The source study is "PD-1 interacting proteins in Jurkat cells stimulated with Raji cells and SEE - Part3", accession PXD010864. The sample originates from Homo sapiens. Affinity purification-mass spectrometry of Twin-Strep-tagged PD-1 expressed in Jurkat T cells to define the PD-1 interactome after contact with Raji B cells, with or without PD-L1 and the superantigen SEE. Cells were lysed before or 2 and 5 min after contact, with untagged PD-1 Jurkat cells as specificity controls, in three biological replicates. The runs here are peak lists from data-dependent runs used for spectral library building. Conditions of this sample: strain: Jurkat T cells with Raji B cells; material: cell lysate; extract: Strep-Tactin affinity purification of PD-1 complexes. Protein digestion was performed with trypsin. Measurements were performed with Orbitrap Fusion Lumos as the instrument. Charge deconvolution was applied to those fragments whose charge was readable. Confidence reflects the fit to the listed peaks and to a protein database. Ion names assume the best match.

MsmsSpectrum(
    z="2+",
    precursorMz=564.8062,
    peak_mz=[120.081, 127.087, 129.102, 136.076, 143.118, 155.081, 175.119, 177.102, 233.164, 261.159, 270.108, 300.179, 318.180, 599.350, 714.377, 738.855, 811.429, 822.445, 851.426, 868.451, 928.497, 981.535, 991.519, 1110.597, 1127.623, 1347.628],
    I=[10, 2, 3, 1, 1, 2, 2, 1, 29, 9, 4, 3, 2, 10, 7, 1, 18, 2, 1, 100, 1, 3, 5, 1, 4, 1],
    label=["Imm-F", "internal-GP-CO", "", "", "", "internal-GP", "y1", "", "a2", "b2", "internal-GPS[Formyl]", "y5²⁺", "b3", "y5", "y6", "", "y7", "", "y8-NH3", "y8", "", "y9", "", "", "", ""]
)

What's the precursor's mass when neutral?
1127.598 Da, found by subtracting 1.00728 from the m/z and multiplying the difference by 2.

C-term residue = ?
Arginine (R).

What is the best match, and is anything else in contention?
FIGPS[Formyl]PEVVR - very likely, 90%

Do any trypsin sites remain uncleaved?
The peptide contains none.

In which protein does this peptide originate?
Pyruvate carboxylase, mitochondrial (PC, P11498), residues 138 to 147.

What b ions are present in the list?
b2 and b3.

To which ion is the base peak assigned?
It is y8 at m/z 868.451: the last 8 residues (GPSPEVVR), charge 1+.